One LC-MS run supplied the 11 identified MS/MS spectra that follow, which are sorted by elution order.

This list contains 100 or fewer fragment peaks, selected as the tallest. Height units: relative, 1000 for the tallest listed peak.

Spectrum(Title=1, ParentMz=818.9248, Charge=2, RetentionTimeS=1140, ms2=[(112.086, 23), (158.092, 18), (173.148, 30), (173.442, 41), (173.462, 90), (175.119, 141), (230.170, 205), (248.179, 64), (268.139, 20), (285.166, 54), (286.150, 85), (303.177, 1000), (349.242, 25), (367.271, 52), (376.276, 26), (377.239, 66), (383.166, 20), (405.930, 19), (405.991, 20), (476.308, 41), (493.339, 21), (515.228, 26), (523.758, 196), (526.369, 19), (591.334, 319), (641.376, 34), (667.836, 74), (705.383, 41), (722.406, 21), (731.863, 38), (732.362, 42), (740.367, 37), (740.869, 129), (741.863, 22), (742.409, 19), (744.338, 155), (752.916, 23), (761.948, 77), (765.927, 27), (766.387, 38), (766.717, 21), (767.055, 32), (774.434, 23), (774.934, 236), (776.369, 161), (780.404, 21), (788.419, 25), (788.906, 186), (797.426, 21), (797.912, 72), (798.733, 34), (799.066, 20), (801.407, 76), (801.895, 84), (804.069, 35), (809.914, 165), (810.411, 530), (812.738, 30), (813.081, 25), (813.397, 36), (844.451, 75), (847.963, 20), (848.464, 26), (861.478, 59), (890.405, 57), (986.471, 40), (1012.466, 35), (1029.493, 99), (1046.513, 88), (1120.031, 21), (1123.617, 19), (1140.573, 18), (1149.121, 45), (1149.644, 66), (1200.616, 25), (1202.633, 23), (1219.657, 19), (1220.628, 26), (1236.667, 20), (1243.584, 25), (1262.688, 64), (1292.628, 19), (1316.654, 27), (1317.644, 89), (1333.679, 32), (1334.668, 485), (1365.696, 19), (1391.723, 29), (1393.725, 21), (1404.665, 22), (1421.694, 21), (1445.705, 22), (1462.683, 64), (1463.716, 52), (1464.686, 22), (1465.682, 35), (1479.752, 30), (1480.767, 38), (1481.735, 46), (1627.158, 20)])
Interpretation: (tmt)-FVDNRPFNDQR, very high
PTMs: a TMT 6/10/11-plex tag on the N-terminus; Explained intensity: 59%; Cleavages seen: 8 of 10; Order not shown by the fragments: P6-N8
Interpreted peaks: 175.119 (y1), 303.177 (y2), 776.369 (y6), 1046.513 (y8), 523.758 (y8++), 377.239 (b1), 476.308 (b2), 591.334 (b3), 705.383 (b4), 861.478 (b5), 1219.657 (b8), 1334.668 (b9), 667.836 (b9++), 731.863 (b10++), 158.092 (y1-NH3), 285.166 (y2-H2O), 286.150 (y2-NH3), 515.228 (y4-NH3), 1029.493 (y8-NH3), 1243.584 (y10-NH3), 844.451 (b5-NH3), 1316.654 (b9-H2O), 1317.644 (b9-NH3), 1445.705 (b10-NH3), 349.242 (a1), 809.914 (p-H2O++), 810.411 (p-NH3++), 112.086 (immonium R-NH3), 230.170 (tag ion), 732.362 (b10++ 13C)

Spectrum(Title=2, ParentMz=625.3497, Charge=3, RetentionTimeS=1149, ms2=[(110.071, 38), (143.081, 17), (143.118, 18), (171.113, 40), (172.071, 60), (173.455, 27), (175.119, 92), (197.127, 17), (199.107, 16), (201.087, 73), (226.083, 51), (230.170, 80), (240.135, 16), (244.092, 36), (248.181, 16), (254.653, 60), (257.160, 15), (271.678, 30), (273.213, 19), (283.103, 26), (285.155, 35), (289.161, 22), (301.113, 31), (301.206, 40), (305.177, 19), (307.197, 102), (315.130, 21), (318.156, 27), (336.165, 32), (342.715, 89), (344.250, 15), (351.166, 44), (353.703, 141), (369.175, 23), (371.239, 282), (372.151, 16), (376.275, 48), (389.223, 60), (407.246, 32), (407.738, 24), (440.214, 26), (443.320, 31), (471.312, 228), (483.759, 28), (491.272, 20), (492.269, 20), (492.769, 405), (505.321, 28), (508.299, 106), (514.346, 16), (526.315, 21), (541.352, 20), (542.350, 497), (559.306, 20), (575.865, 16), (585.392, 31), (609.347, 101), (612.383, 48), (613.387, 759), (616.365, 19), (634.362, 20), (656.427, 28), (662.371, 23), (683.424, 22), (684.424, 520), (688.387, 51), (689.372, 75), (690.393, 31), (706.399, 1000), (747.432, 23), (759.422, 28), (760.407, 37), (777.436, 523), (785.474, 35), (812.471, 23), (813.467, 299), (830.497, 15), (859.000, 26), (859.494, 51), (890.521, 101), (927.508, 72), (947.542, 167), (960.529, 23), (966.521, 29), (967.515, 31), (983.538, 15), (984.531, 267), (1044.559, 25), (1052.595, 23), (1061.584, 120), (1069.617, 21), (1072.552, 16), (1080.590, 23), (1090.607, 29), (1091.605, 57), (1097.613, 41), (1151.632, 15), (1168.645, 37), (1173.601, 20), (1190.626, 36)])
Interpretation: (tmt)-AAVAAAENGLAPTHPVR, very high
PTMs: a TMT 6/10/11-plex tag on the N-terminus; Explained intensity: 81%; Cleavages seen: 14 of 16; Order not shown by the fragments: A2-V3, P15-V16
Interpreted peaks: 175.119 (y1), 371.239 (y3), 508.299 (y4), 254.653 (y4++), 609.347 (y5), 305.177 (y5++), 706.399 (y6), 353.703 (y6++), 777.436 (y7), 389.223 (y7++), 890.521 (y8), 947.542 (y9), 1061.584 (y10), 1190.626 (y11), 301.206 (b1), 471.312 (b3), 542.350 (b4), 613.387 (b5), 684.424 (b6), 813.467 (b7), 927.508 (b8), 984.531 (b9), 1097.613 (b10), 1168.645 (b11), 257.160 (y2-NH3), 491.272 (y4-NH3), 688.387 (y6-H2O), 689.372 (y6-NH3), 759.422 (y7-H2O), 760.407 (y7-NH3), 1044.559 (y10-NH3), 1173.601 (y11-NH3), 966.521 (b9-H2O), 1080.590 (b10-NH3), 1151.632 (b11-NH3), 273.213 (a1), 344.250 (a2), 443.320 (a3), 585.392 (a5), 656.427 (a6), 785.474 (a7), 1069.617 (a10), 143.081 (internal-AA), 143.118 (internal-AV-CO), 171.113 (internal-AV), 172.071 (internal-NG), 197.127 (internal-PV), 199.107 (internal-PT), 201.087 (internal-AE), 226.083 (internal-EN-H2O), 244.092 (internal-EN), 283.103 (internal-ENG-H2O), 285.155 (internal-NGL), 301.113 (internal-ENG), 315.130 (internal-AEN), 318.156 (internal-PTH-H2O), 336.165 (internal-PTH), 372.151 (internal-AENG), 110.071 (immonium H), 230.170 (tag ion)

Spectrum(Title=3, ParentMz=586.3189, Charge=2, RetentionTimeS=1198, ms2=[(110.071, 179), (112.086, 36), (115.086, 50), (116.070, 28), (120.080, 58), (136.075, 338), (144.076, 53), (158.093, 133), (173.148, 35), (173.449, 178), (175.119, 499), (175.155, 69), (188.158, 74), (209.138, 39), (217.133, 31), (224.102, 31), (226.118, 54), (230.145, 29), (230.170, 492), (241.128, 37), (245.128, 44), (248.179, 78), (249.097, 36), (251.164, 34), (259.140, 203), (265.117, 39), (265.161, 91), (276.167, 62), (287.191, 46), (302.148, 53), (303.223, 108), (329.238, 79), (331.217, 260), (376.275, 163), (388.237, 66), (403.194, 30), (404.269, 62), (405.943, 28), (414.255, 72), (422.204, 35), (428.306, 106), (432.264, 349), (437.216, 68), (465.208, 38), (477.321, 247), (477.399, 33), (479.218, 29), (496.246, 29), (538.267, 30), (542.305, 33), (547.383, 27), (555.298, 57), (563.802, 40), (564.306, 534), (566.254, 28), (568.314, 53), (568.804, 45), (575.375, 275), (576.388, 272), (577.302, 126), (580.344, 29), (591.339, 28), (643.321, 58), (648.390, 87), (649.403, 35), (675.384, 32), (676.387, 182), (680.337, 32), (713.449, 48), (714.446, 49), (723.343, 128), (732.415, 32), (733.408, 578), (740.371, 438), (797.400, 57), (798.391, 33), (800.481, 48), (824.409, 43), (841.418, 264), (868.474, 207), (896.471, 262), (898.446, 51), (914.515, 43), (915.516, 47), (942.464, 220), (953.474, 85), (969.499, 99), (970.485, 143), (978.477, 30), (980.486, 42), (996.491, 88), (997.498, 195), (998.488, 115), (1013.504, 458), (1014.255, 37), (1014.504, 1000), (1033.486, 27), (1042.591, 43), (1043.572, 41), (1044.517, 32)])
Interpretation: (tmt)-TTPFGYTR, very high
PTMs: a TMT 6/10/11-plex tag on the N-terminus; Explained intensity: 42%; Cleavages seen: 7 of 7; Order not shown by the fragments: none
Interpreted peaks: 175.119 (y1), 276.167 (y2), 496.246 (y4), 643.321 (y5), 740.371 (y6), 841.418 (y7), 331.217 (b1), 432.264 (b2), 676.387 (b4), 733.408 (b5), 896.471 (b6), 158.093 (y1-NH3), 259.140 (y2-NH3), 422.204 (y3-NH3), 723.343 (y6-NH3), 414.255 (b2-H2O), 303.223 (a1), 404.269 (a2), 648.390 (a4), 868.474 (a6), 302.148 (internal-PFG), 403.194 (internal-TPFG), 112.086 (immonium R-NH3), 120.080 (immonium F), 136.075 (immonium Y), 230.170 (tag ion)

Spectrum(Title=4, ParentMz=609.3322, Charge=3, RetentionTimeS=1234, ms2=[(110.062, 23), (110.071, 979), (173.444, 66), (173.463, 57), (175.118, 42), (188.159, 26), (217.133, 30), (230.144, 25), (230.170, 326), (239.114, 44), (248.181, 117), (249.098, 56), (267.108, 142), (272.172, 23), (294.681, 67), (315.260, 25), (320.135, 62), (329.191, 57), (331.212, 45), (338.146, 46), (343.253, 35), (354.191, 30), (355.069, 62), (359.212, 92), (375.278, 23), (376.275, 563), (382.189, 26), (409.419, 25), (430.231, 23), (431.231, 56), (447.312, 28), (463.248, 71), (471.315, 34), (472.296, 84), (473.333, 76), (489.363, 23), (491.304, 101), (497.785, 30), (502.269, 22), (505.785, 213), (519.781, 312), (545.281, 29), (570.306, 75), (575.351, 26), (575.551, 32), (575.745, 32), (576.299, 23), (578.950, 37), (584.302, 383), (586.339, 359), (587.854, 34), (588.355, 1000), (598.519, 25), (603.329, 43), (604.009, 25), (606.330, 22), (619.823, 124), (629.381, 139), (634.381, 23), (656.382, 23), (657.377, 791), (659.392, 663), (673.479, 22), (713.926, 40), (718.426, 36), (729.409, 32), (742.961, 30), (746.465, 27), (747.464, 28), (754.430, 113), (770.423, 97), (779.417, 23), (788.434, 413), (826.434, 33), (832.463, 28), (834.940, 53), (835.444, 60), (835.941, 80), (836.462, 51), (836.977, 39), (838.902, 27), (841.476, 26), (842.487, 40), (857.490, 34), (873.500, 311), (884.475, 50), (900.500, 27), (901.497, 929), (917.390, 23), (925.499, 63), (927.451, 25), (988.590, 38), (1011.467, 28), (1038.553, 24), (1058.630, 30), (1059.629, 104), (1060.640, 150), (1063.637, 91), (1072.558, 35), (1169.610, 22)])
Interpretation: (tmt)-ELNAPFHEAPDK(tmt), very high
PTMs: a TMT 6/10/11-plex tag on the N-terminus and a TMT 6/10/11-plex tag on K12; Explained intensity: 75%; Cleavages seen: 11 of 11; Order not shown by the fragments: none
Interpreted peaks: 376.275 (y1), 491.304 (y2), 588.355 (y3), 294.681 (y3++), 659.392 (y4), 788.434 (y5), 925.499 (y6), 463.248 (y6++), 1072.558 (y7), 1169.610 (y8), 359.212 (b1), 472.296 (b2), 586.339 (b3), 657.377 (b4), 754.430 (b5), 901.497 (b6), 1038.553 (b7), 519.781 (b7++), 584.302 (b8++), 619.823 (b9++), 770.423 (y5-H2O), 576.299 (y8-H2O++), 884.475 (b6-NH3), 629.381 (a4), 873.500 (a6), 603.329 (p-H2O+++), 239.114 (internal-HE-CO), 249.098 (internal-HE-H2O), 267.108 (internal-HE), 320.135 (internal-HEA-H2O), 338.146 (internal-HEA), 382.189 (internal-PFH), 110.071 (immonium H), 230.170 (tag ion)

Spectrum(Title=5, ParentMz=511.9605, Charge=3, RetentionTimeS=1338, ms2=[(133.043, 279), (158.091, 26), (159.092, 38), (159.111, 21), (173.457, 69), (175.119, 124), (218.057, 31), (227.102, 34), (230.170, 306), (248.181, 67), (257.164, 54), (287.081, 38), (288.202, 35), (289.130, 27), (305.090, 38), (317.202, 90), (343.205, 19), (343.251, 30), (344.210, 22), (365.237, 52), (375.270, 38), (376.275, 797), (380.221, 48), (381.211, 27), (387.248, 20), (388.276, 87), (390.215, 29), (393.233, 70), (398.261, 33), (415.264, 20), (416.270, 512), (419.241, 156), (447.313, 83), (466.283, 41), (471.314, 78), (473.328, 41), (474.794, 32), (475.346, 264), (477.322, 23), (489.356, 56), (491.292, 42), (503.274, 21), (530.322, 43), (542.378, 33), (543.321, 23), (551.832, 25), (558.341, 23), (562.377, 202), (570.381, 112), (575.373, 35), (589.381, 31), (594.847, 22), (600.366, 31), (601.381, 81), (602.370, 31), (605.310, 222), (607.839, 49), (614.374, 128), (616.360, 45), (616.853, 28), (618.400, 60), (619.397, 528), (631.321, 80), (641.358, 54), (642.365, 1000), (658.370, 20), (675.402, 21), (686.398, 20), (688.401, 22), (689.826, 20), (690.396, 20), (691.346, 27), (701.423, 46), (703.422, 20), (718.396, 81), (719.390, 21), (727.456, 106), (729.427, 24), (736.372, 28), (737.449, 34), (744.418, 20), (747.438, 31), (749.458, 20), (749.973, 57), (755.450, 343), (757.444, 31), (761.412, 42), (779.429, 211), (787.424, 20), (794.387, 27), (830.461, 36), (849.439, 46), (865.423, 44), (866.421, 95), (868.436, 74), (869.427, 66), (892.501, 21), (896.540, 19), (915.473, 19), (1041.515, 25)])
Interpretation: (tmt)-SVPELC(cam)GSVK(tmt), very high
PTMs: a TMT 6/10/11-plex tag on the N-terminus, carbamidomethylation on C6 and a TMT 6/10/11-plex tag on K10; Explained intensity: 62%; Cleavages seen: 8 of 9; Order not shown by the fragments: P3-E4
Interpreted peaks: 376.275 (y1), 475.346 (y2), 562.377 (y3), 619.397 (y4), 779.429 (y5), 390.215 (y5++), 317.202 (b1), 416.270 (b2), 642.365 (b4), 755.450 (b5), 915.473 (b6), 601.381 (y4-H2O), 602.370 (y4-NH3), 761.412 (y5-H2O), 381.211 (y5-H2O++), 398.261 (b2-H2O), 1041.515 (b8-H2O), 388.276 (a2), 614.374 (a4), 727.456 (a5), 218.057 (internal-C(cam)G), 227.102 (internal-PE), 287.081 (internal-C(cam)GS-H2O), 305.090 (internal-C(cam)GS), 133.043 (immonium C(cam)), 230.170 (tag ion)

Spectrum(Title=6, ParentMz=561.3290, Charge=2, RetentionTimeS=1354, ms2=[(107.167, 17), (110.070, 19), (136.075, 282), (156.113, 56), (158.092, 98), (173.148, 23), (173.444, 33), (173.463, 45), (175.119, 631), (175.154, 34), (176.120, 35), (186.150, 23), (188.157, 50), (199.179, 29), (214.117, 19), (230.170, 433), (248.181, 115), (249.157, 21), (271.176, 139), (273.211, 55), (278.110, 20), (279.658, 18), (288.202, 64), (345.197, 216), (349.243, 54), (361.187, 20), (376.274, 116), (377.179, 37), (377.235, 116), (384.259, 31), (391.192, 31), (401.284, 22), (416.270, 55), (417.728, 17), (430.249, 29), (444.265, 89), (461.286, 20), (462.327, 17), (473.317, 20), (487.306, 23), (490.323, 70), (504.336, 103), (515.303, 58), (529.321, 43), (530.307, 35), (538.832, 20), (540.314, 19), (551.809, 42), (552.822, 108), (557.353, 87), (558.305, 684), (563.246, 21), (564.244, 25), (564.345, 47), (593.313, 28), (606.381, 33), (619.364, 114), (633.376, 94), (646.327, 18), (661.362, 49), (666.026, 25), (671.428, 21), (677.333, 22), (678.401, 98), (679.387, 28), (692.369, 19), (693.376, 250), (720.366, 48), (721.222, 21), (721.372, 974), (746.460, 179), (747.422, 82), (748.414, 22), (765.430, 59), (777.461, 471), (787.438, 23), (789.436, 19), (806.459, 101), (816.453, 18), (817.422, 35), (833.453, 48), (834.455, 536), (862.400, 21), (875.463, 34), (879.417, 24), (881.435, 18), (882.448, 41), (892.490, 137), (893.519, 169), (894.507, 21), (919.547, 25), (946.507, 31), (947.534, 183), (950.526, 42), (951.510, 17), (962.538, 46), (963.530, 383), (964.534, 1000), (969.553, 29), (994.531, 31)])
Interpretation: (tmt)-DVNYIIR, very high
PTMs: a TMT 6/10/11-plex tag on the N-terminus; Explained intensity: 54%; Cleavages seen: 6 of 6; Order not shown by the fragments: none
Interpreted peaks: 175.119 (y1), 288.202 (y2), 401.284 (y3), 564.345 (y4), 777.461 (y6), 345.197 (b1), 444.265 (b2), 558.305 (b3), 721.372 (b4), 834.455 (b5), 947.534 (b6), 158.092 (y1-NH3), 271.176 (y2-NH3), 384.259 (y3-NH3), 661.362 (y5-NH3), 817.422 (b5-NH3), 416.270 (a2), 530.307 (a3), 693.376 (a4), 806.459 (a5), 919.547 (a6), 214.117 (internal-VN), 377.179 (internal-VNY), 136.075 (immonium Y), 230.170 (tag ion), 176.120 (y1 13C)

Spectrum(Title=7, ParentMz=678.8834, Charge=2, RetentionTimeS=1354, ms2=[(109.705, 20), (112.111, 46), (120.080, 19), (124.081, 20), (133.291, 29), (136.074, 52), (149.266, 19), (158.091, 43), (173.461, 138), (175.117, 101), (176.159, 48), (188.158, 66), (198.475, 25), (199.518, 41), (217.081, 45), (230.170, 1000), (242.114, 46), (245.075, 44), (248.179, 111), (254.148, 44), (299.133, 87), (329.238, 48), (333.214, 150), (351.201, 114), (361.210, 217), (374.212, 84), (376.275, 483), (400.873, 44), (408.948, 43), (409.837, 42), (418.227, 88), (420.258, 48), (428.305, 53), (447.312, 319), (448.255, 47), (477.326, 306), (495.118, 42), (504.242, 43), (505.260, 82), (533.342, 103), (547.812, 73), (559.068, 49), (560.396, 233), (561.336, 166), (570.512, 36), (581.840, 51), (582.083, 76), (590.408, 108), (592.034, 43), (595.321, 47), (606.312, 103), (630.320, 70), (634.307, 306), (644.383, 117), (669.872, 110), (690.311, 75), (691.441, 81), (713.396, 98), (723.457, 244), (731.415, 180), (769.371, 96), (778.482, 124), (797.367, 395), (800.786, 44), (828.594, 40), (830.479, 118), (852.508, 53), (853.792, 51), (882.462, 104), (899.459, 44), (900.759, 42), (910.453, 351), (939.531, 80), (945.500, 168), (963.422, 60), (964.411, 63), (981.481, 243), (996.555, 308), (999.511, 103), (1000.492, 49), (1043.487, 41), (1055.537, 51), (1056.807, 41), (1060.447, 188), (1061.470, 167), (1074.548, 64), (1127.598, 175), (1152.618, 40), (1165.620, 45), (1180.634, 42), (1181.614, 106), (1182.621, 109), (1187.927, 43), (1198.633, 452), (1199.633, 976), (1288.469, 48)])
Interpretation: (tmt)-MGSEYLAK(tmt), very high
PTMs: a TMT 6/10/11-plex tag on the N-terminus and a TMT 6/10/11-plex tag on K8; Explained intensity: 43%; Cleavages seen: 7 of 7; Order not shown by the fragments: none
Interpreted peaks: 376.275 (y1), 447.312 (y2), 560.396 (y3), 723.457 (y4), 852.508 (y5), 939.531 (y6), 996.555 (y7), 361.210 (b1), 418.227 (b2), 505.260 (b3), 634.307 (b4), 797.367 (b5), 910.453 (b6), 981.481 (b7), 333.214 (a1), 606.312 (a4), 769.371 (a5), 882.462 (a6), 669.872 (p-H2O++), 136.074 (immonium Y), 230.170 (tag ion)

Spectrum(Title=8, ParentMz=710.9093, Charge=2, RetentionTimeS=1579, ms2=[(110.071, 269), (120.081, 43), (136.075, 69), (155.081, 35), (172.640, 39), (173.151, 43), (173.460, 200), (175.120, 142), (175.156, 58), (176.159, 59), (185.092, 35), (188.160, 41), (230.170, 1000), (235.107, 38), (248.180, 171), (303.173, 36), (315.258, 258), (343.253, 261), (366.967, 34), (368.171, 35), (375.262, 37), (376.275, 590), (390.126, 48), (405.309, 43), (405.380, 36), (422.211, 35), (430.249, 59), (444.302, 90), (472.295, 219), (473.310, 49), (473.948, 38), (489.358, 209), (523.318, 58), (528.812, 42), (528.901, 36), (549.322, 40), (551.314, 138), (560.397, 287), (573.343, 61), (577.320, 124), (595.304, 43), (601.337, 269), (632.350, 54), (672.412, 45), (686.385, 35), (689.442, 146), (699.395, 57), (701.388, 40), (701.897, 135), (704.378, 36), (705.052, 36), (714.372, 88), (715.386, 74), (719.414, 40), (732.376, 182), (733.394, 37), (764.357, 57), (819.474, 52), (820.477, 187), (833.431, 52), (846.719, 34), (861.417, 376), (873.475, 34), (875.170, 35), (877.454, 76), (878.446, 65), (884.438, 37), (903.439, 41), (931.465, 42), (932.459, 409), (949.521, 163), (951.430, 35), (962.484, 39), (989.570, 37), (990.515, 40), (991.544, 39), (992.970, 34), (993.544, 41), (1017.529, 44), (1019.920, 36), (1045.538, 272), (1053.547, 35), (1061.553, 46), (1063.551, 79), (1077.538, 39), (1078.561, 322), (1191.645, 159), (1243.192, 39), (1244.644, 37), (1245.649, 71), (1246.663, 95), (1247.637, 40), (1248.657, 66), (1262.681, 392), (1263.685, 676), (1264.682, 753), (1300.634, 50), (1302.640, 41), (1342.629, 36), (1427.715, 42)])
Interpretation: (tmt)-IEEMEAIK(tmt), very high
PTMs: a TMT 6/10/11-plex tag on the N-terminus and a TMT 6/10/11-plex tag on K8; Explained intensity: 48%; Cleavages seen: 7 of 7; Order not shown by the fragments: none
Interpreted peaks: 376.275 (y1), 489.358 (y2), 560.397 (y3), 689.442 (y4), 820.477 (y5), 949.521 (y6), 1078.561 (y7), 343.253 (b1), 472.295 (b2), 601.337 (b3), 732.376 (b4), 861.417 (b5), 932.459 (b6), 1045.538 (b7), 672.412 (y4-NH3), 714.372 (b4-H2O), 315.258 (a1), 444.302 (a2), 573.343 (a3), 704.378 (a4), 701.897 (p-H2O++), 230.170 (tag ion)

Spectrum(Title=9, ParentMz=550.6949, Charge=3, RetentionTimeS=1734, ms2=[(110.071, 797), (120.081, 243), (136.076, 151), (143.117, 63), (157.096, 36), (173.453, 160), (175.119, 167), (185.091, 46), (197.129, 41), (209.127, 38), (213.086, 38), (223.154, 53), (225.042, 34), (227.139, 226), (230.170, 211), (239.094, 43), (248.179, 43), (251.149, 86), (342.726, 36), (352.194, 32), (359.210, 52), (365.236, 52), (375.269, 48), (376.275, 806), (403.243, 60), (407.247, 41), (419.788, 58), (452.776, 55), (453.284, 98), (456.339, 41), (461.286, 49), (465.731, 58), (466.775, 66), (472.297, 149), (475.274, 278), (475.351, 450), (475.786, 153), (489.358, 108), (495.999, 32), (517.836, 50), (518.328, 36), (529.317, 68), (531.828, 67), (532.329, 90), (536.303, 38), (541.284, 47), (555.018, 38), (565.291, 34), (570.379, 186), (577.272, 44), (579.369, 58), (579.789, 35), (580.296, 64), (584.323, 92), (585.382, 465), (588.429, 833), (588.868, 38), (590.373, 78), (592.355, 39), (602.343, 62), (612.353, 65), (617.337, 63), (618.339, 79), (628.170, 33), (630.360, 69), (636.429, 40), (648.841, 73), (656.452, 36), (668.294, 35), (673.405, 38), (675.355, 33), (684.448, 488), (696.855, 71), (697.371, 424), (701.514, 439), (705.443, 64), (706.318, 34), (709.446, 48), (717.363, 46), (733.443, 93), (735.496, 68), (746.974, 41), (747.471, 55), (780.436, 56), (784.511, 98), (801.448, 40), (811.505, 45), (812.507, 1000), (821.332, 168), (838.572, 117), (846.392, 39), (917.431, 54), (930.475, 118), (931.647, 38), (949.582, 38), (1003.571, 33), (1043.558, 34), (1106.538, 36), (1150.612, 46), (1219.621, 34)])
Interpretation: (tmt)-EILVQHLLVK(tmt), very high
PTMs: a TMT 6/10/11-plex tag on the N-terminus and a TMT 6/10/11-plex tag on K10; Explained intensity: 49%; Cleavages seen: 8 of 9; Order not shown by the fragments: L8-V9
Interpreted peaks: 376.275 (y1), 588.429 (y3), 701.514 (y4), 838.572 (y5), 419.788 (y5++), 359.210 (b1), 472.297 (b2), 585.382 (b3), 684.448 (b4), 812.507 (b5), 531.828 (b7++), 466.775 (b6-NH3++), 579.369 (b8-H2O++), 656.452 (a4), 784.511 (a5), 223.154 (internal-HL-CO), 251.149 (internal-HL), 110.071 (immonium H), 230.170 (tag ion), 532.329 (b7++ 13C)

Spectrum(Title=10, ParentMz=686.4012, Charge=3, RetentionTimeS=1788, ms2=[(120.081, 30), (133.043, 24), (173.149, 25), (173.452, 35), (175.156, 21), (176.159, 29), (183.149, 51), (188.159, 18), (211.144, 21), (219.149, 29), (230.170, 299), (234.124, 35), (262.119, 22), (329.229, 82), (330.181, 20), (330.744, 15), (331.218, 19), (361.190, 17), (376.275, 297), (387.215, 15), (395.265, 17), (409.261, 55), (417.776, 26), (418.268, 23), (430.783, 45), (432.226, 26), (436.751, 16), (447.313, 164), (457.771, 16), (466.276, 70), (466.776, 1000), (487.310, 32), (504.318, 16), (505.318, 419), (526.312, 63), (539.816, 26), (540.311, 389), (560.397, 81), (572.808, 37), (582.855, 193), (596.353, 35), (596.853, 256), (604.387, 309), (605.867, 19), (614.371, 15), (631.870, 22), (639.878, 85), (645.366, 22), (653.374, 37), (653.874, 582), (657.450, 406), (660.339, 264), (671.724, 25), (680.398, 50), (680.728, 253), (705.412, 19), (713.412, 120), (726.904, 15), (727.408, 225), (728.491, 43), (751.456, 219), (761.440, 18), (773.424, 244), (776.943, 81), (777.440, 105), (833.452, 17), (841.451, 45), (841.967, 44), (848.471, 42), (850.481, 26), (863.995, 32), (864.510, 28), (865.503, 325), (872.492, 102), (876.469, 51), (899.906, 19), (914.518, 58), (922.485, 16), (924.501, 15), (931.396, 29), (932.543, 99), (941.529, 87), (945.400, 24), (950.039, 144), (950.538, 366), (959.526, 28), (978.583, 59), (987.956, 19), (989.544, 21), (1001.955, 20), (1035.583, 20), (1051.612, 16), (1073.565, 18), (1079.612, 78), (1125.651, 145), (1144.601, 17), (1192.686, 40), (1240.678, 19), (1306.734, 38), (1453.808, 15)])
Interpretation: (tmt)-TK(tmt)EDFINFVEK(tmt), very high
PTMs: a TMT 6/10/11-plex tag on the N-terminus, a TMT 6/10/11-plex tag on K2 and a TMT 6/10/11-plex tag on K11; Explained intensity: 60%; Cleavages seen: 9 of 10; Order not shown by the fragments: K2-E3
Interpreted peaks: 376.275 (y1), 505.318 (y2), 604.387 (y3), 751.456 (y4), 865.503 (y5), 978.583 (y6), 1125.651 (y7), 1240.678 (y8), 863.995 (y10++), 331.218 (b1), 409.261 (b3++), 932.543 (b4), 466.776 (b4++), 1079.612 (b5), 540.311 (b5++), 596.853 (b6++), 1306.734 (b7), 653.874 (b7++), 1453.808 (b8), 727.408 (b8++), 776.943 (b9++), 487.310 (y2-H2O), 848.471 (y5-NH3), 457.771 (b4-H2O++), 645.366 (b7-NH3++), 1051.612 (a5), 680.398 (p-H2O+++), 680.728 (p-NH3+++), 234.124 (internal-NF-CO), 262.119 (internal-NF), 361.190 (internal-NFV), 120.081 (immonium F), 230.170 (tag ion), 777.440 (b9++ 13C)

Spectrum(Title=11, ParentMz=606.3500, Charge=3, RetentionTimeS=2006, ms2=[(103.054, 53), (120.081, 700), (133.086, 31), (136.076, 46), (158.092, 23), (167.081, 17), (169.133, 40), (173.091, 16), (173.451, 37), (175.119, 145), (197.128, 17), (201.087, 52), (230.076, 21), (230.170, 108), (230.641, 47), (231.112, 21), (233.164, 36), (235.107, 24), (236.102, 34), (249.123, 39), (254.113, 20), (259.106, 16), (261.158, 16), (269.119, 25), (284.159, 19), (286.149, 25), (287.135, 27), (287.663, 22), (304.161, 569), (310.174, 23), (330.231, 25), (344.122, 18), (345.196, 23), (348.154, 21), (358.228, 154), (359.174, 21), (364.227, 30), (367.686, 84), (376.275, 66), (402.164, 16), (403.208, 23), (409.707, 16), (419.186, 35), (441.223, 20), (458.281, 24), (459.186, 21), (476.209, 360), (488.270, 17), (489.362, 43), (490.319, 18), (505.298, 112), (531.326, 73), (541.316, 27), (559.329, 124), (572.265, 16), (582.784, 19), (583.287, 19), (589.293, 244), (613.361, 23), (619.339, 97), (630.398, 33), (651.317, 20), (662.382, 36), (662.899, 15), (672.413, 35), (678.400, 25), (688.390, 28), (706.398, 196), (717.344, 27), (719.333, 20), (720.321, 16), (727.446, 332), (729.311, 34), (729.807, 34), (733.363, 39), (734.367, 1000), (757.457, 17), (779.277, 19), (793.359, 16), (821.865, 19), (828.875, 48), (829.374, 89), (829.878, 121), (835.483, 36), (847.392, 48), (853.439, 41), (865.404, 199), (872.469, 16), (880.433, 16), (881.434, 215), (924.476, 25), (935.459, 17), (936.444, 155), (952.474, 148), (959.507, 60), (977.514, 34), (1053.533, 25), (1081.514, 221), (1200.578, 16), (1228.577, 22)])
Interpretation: (tmt)-DLTFPSSIPVSLVGR, very high
PTMs: a TMT 6/10/11-plex tag on the N-terminus; Explained intensity: 27%; Cleavages seen: 9 of 14; Order not shown by the fragments: P5-S7, S11-G14
Interpreted peaks: 175.119 (y1), 531.326 (y5), 630.398 (y6), 727.446 (y7), 364.227 (y7++), 345.196 (b1), 458.281 (b2), 559.329 (b3), 706.398 (b4), 977.514 (b7), 158.092 (y1-NH3), 613.361 (y6-NH3), 541.316 (b3-H2O), 688.390 (b4-H2O), 872.469 (b6-H2O), 959.507 (b7-H2O), 678.400 (a4), 284.159 (internal-PVS), 120.081 (immonium F), 230.170 (tag ion)
Likely interfering peptide: (tmt)-QFNDFAEFLGDER (3+, m/z 606.30): 304.161 (y2), 419.186 (y3), 476.209 (y4), 505.298 (b2), 589.293 (y5), 619.339 (b3), 734.367 (b4), 865.404 (y7), 881.434 (b5), 936.444 (y8), 952.474 (b6), 1081.514 (b7), 1228.577 (b8)

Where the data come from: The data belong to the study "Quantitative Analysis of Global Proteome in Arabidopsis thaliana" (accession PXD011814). The sample is from Arabidopsis thaliana. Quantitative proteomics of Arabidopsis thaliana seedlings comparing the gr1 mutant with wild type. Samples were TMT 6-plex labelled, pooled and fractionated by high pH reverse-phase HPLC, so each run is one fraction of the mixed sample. Experimental condition: material: seedling. Digestion protease: trypsin. Fragment spectra were generated by HCD and measured on Q Exactive.